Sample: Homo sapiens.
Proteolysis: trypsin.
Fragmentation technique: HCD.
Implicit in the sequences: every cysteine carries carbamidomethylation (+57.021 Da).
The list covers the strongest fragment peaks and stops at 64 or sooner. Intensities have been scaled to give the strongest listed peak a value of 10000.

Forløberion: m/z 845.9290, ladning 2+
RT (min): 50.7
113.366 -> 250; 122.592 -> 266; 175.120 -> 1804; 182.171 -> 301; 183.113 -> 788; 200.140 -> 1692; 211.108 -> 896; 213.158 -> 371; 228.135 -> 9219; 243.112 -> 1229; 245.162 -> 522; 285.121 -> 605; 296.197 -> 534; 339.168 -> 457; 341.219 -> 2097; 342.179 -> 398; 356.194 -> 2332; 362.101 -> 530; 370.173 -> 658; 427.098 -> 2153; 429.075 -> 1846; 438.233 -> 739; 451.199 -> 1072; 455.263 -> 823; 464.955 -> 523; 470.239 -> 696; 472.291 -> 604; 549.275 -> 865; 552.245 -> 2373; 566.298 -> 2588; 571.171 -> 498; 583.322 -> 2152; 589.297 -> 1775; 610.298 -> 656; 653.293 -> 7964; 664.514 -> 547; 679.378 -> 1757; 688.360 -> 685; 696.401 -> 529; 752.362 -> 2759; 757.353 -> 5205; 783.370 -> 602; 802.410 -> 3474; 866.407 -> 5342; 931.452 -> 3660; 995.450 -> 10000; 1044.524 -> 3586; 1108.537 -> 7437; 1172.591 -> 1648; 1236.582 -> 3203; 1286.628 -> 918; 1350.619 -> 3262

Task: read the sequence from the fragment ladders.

Precursor neutral mass is 1689.843 Da (m/z 845.9290, charge state 2+).

The y series goes from the C-terminus, and its starting value is water plus a proton (19.018):
y1 175.120: +156.102 = R
y3 451.199: +276.079 = a gap (could be E + M(+15.99), in either order)
y4 552.245: +101.046 = T
y5 653.293: +101.048 = T
y6 752.362: +99.069 = V
y7 866.407: +114.045 = N
y8 995.450: +129.043 = E
y9 1108.537: +113.087 = L/I
y10 1236.582: +128.045 = Q
y11 1350.619: +114.037 = N
Taking the last y ion from MH+ leaves 340.23 = a gap, not read here

b ladder, starting at 1.007 for a proton, read from the N-terminus:
b2 228.135: +227.128 = a gap (could be A + R, or L/I + N, or Q + V, in either order)
b3 341.219: +113.084 = L/I
b4 455.263: +114.044 = N
b5 583.322: +128.059 = Q
b6 696.401: +113.079 = L/I

Together the steps give (227.128 Da)LNQLENVTT(276.079 Da)R, with each open stretch written as its mass. Read L as L or I.

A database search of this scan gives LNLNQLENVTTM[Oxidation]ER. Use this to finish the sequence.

Gap 227.128 -> LN (227.127)
Gap 276.079 -> M[Oxidation]E (276.078)
The whole peptide comes to 1689.836 Da, against 1689.843 measured.

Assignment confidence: 0.99
Fragment ions: y8 (995.450), b2 (228.135), y5 (653.293), y9 (1108.537), y7 (866.407), y8-64 (931.452), y7-64 (802.410), y11 (1350.619), y10 (1236.582), y6 (752.362), b5-17 (566.298), y4 (552.245), internal-LNQ (356.194), b5 (583.322), b3 (341.219), y1 (175.120), y5-64 (589.297), b6-17 (679.378), a2 (200.140), y10-64 (1172.591), internal-NQ (243.112), y3 (451.199), b2-17 (211.108), b4 (455.263), b4-17 (438.233), internal-NLNQ (470.239), y6-64 (688.360), b6 (696.401), internal-NLN (342.179)